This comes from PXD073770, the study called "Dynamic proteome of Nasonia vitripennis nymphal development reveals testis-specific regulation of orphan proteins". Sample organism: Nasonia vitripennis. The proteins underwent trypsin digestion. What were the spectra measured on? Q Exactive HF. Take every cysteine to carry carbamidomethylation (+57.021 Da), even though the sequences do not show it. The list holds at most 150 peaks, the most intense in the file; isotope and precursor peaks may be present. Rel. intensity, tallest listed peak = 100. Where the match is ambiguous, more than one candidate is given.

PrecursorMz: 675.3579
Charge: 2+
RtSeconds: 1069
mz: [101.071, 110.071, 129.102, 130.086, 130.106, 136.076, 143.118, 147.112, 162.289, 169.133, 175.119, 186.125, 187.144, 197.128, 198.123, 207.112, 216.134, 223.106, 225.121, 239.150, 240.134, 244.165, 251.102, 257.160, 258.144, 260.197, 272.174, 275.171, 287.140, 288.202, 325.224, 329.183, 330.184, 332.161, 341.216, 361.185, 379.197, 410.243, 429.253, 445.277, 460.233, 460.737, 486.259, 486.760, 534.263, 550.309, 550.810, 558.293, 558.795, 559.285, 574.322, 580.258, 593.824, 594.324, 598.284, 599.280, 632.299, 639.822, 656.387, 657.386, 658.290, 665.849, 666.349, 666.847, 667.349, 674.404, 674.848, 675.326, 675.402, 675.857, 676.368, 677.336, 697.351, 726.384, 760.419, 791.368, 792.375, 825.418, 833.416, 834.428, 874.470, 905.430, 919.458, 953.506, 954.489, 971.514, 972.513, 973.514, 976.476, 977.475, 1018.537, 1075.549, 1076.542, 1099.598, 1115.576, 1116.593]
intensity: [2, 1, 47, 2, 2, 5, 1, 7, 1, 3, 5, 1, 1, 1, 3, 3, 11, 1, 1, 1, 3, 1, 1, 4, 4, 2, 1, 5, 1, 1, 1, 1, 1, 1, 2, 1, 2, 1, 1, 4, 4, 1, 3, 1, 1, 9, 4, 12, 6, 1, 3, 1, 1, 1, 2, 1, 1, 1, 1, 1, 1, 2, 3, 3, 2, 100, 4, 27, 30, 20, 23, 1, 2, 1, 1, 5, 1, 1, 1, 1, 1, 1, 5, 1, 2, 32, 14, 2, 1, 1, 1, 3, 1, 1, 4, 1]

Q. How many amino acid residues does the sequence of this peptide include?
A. It has 12 residues.

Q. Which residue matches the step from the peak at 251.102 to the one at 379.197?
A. A gap of 128.095 fits lysine (K), residue mass 128.095.

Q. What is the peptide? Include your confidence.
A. YSKPNSVEAVQK
P(correct): 99%

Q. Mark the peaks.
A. 147.112 (y1); 275.171 (y2); 445.277 (y4); 574.322 (y5); 760.419 (y7); 874.470 (y8); 971.514 (y9); 486.259 (y9^2); 1099.598 (y10); 550.309 (y10^2); 593.824 (y11^2); 251.102 (b2); 379.197 (b3); 677.336 (b6); 905.430 (b8); 976.476 (b9); 1075.549 (b10); 129.102 (y1-18); 130.086 (y1-17); 257.160 (y2-18); 258.144 (y2-17); 953.506 (y9-18); 954.489 (y9-17); 361.185 (b3-18); 223.106 (a2); 666.349 (prec-18^2); 598.284 (internal PNSVEA); 101.071 (imm. Q); 136.076 (imm. Y); 130.106 (y1-18 iso1); 486.760 (y9^2 iso1); 550.810 (y10^2 iso1); 594.324 (y11^2 iso1); 666.847 (prec-18^2 iso1); 667.349 (prec-18^2 iso2); 972.513 (y9 iso1); 973.514 (y9 iso2); 977.475 (b9 iso1)

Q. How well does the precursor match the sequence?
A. The error is +1.9 ppm relative to the theoretical m/z of 675.3566.

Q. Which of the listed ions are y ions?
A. y1, y2, y4, y5, y7, y8, y9, y10 and y11.